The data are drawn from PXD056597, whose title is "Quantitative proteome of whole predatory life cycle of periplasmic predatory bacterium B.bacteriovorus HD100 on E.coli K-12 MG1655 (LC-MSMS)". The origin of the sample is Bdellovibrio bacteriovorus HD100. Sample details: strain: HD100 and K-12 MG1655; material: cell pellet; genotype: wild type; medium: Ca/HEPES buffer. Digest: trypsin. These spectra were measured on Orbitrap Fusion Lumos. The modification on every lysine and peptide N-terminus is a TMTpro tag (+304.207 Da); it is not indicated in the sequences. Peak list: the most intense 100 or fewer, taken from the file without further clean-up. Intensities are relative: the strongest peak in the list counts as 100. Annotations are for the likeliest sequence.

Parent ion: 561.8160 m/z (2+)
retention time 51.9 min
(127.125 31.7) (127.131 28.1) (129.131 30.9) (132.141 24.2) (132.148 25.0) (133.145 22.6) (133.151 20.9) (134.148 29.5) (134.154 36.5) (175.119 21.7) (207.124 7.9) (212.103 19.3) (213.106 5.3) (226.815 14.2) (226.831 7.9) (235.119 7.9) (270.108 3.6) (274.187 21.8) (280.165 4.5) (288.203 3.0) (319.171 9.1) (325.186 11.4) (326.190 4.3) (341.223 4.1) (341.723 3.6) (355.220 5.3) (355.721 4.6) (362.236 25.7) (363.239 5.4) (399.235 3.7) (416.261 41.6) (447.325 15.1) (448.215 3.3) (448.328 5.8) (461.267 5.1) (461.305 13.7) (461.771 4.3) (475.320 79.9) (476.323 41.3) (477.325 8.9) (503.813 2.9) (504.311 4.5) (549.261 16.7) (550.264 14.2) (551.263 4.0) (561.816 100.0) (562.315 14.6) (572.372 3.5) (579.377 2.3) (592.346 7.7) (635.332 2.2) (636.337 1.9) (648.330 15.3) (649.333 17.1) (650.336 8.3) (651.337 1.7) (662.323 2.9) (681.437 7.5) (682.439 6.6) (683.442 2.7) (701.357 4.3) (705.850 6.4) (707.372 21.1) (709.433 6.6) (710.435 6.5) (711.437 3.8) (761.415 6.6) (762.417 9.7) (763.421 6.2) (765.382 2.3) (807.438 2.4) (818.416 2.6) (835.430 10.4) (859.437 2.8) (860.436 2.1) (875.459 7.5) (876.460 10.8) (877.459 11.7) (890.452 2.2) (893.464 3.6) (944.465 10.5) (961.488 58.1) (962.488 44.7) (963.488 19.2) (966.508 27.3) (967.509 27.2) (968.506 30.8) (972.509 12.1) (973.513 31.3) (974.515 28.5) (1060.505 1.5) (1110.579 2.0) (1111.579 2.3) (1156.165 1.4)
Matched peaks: 127.125 is tag reporter, 127.131 is tag reporter, 129.131 is tag reporter, 132.141 is tag reporter, 132.148 is tag reporter, 133.145 is tag reporter, 133.151 is tag reporter, 134.148 is tag reporter, 134.154 is tag reporter, 175.119 is y1, 288.203 is y2, 362.236 is b1, 363.239 is b1 13C, 399.235 is y3-NH3, 416.261 is y3, 461.305 is b2, 561.816 is p(2+), 562.315 is p(2+) 13C, 592.346 is b3, 662.323 is y5, 707.372 is b4, 807.438 is a5, 835.430 is b5
Call: GVMDQLR
Confidence: 0.99
Modified residues: only the fixed ones; Monoisotopic mass: 1121.6188 Da; Error: -1.2 ppm; Share of listed intensity explained: 39%; Cleavages seen: 6 of 6; Organism: Bdellovibrio bacteriovorus; Order not shown by the fragments: none
Probably mixed in: GIPHPNIVTESGR [z=3] - 319.171 is y3, 448.215 is y4, 475.320 is b2, 549.261 is y5, 572.372 is b3, 648.330 is y6, 709.433 is b4, 761.415 is y7, 875.459 is y8, 972.509 is y9